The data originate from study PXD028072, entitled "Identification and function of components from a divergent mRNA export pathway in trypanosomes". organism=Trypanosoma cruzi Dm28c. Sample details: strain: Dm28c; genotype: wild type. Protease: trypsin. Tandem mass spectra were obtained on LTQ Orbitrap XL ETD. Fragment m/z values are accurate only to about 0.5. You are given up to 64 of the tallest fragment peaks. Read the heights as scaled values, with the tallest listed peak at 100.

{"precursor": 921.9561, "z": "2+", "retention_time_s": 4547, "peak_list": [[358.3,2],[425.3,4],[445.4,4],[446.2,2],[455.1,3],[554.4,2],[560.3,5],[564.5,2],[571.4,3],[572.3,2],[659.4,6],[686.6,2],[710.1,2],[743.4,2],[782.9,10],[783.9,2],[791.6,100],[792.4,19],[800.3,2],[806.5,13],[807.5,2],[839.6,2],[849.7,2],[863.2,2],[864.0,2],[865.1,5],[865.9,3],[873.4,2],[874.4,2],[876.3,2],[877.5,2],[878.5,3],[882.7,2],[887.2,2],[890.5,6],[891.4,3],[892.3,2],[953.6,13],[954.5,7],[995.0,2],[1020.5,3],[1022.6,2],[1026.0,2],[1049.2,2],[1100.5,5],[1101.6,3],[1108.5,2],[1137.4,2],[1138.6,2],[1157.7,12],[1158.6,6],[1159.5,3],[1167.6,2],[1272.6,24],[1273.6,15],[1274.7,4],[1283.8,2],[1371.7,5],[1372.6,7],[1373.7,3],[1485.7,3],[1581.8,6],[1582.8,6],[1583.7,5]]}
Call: NFPLVDGFFFVDSNPK
How sure: 0.99
Elemental formula: C89H123N19O24; Precursor mass error: -0.6 ppm; Explained intensity: 70%; Backbone bonds with an ion: 12 of 15; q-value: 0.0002; Observed mass: 1841.898 Da; Order not shown by the fragments: P3-L4, N14-K16
Assignments: y14 2+ = 791.6, y11 = 1272.6, y11 isotope = 1273.6, y8 = 953.6, y7 = 806.5, y10 = 1157.7, y14-H2O 2+ or y14-NH3 2+ = 782.9, y8 isotope = 954.5, y10 isotope = 1158.6, y6 = 659.4, b8 = 890.5, y9 = 1100.5, y5 = 560.3, y12 = 1371.7, y15 2+ = 865.1, y4 = 445.4, y9 isotope = 1101.6, b8 isotope = 891.4, b4-NH3 = 455.1, b5 = 571.4, b9-NH3 = 1020.5, b13 = 1485.7, b8-NH3 = 873.4, b5-NH3 = 554.4, y7 isotope = 807.5, b11 = 1283.8, y3 = 358.3